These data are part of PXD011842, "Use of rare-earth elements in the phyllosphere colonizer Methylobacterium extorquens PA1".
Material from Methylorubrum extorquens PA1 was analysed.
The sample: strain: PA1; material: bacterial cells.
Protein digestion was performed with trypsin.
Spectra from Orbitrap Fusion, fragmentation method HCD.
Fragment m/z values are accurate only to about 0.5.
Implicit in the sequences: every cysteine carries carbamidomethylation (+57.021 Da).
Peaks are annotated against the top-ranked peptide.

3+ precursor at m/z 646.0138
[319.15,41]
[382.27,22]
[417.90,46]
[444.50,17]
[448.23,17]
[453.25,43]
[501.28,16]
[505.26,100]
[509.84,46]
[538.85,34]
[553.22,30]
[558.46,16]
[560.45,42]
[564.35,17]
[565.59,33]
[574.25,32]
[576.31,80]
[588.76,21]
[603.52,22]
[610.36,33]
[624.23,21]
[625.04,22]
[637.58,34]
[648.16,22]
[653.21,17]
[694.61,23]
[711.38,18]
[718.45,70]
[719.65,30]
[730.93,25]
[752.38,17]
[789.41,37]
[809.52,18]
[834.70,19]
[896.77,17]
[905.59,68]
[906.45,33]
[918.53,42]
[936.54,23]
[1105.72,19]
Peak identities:
319.15: y3
448.23: y4
505.26: y5
576.31: y6
718.45: y8
789.41: y9
382.27: b7++
417.90: b8++
905.59: b9
453.25: b9++
509.84: b10++
574.25: b11++
809.52: b17++
565.59: b11-H2O++
501.28: b10-NH3++ or b10-H2O++
906.45: b9 iso1
Putative peptide: THLLALNAAIEAAAAGESGR 99%
Modified residues: none; Elemental formula: C82H138N26O28; Theoretical neutral mass: 1935.0174 Da; Precursor mass error: +1.1 ppm; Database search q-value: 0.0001; Protein match: Methyl-accepting chemotaxis protein (KEC54_15885, A0A2N9AQD0); Position in protein: 426-445; Protein's organism: Methylorubrum extorquens; Measured neutral mass: 1935.020 Da; Order taken from the database: T1-N7, S18-R20